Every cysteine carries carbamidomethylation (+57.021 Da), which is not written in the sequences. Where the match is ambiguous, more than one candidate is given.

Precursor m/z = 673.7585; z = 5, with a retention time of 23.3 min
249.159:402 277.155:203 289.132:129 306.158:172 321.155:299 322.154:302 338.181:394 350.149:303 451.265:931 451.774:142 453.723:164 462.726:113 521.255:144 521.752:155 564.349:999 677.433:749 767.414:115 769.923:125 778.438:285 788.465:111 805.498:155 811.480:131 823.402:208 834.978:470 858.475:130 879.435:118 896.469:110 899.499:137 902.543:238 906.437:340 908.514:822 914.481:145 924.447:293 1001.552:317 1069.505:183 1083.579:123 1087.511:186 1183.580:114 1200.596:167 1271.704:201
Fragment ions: 249.159 int. YL-CO | 277.155 int. YL | 321.155 y2-NH3 | 322.154 int. YW-CO | 338.181 y2 | 350.149 int. YW | 451.265 b4 | 451.774 y7++ | 453.723 b9-H2O++ | 462.726 b9++ | 564.349 y4 | 677.433 y5 | 769.923 y13-NH3++ | 778.438 y13++ | 788.465 y6-NH3 | 823.402 b8 | 834.978 y14++ | 899.499 y15-H2O++ | 902.543 y7 | 906.437 b9-H2O | 908.514 y15++ | 924.447 b9 | 1001.552 y16++ | 1069.505 b10-H2O | 1087.511 b10 | 1183.580 b11-NH3 | 1200.596 b11 | 1271.704 y11
Match: SLLHSNGNTYLYWFLQRPGQSPQLLIYR
Reliability: 0.99
Modifications: none | Calculated mass: 3363.7517 Da | Mass error: +1.3 ppm | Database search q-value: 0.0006

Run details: The proteins were cleaved with trypsin. MS instrument: Q Exactive | fragmentation: HCD.